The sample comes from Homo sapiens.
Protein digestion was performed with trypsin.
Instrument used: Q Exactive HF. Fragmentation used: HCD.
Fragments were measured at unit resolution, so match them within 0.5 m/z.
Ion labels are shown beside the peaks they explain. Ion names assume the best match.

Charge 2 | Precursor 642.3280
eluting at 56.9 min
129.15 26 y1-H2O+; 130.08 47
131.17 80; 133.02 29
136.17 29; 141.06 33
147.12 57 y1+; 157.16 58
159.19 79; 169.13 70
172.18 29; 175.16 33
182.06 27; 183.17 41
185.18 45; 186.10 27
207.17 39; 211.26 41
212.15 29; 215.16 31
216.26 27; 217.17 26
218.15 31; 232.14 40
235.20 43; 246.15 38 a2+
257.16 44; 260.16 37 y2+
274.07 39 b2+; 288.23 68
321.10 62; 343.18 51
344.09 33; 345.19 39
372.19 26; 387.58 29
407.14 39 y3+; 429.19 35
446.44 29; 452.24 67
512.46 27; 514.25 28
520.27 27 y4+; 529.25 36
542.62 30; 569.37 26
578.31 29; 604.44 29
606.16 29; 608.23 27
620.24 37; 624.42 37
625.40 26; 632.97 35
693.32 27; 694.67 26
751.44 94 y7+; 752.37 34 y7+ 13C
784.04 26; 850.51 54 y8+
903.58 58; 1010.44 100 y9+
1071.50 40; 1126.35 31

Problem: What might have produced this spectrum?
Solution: LC(+57.02)C(+57.02)VGSSLFLK
Est. probability: 99%

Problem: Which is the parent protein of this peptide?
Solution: Phospholipid-transporting ATPase ABCA1 (ABCA1, O95477), residues 1109 to 1119.

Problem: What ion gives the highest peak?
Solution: Ion: y9+. m/z: 1010.44. Corresponds to the last 9 residues (CVGSSLFLK), charge 1+.

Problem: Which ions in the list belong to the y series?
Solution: y1, y2, y3, y4, y7, y8 and y9.